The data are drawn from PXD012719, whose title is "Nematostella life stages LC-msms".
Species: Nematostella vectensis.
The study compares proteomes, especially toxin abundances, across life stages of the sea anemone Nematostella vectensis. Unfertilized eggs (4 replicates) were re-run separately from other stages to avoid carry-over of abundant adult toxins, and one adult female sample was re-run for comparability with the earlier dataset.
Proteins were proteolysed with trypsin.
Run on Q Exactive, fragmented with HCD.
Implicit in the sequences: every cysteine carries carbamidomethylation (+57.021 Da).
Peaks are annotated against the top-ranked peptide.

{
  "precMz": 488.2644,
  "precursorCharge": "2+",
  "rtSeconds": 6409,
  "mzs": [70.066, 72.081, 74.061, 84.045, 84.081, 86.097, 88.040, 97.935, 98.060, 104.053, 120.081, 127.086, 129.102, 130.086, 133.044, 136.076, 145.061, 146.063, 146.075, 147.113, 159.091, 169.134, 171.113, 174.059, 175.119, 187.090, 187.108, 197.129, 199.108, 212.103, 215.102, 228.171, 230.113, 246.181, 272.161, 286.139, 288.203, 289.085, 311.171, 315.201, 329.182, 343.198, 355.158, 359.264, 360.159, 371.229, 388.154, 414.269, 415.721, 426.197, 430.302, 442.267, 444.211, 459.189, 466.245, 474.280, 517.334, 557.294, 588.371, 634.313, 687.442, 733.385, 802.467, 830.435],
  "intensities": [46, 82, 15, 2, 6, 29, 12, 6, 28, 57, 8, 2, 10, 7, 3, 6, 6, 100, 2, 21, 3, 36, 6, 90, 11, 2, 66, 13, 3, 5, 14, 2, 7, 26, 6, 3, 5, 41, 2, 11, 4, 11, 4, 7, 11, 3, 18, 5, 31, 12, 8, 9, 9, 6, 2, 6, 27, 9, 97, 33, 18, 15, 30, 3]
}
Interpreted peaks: 147.113 = y1 +K, 246.181 = y2 +V, 359.264 = y3 +I, 430.302 = y4 +A, 517.334 = y5 +S, 588.371 = y6 +A, 687.442 = y7 +V, 802.467 = y8 +D, 174.059 = b1 +[+42.0106]-M, 289.085 = b2 +D, 388.154 = b3 +V, 459.189 = b4 +A, 129.102 = y1-H2O, 130.086 = y1-NH3, 228.171 = y2-H2O, 146.063 = a1, 360.159 = a3, 171.113 = internal VA, 187.108 = internal DV-CO, 212.103 = internal ASA-H2O, 215.102 = internal DV, 230.113 = internal ASA, 272.161 = internal SAI, 286.139 = internal DVA, 329.182 = internal VASA, 343.198 = internal ASAI, 371.229 = internal SAIV, 72.081 = immonium V, 84.081 = immonium K-NH3, 86.097 = immonium L/I, 88.040 = immonium D, 104.053 = immonium M
Match: [+42.0106]-MDVASAIVK (confidence 99%)
Formula: C42H74N10O14S; Intensity explained: 71%; Bond coverage: 8 of 8; From protein: Peroxisomal membrane protein 11A (NEMVEDRAFT_v1g240392, A7RSH0); Order taken from the database: none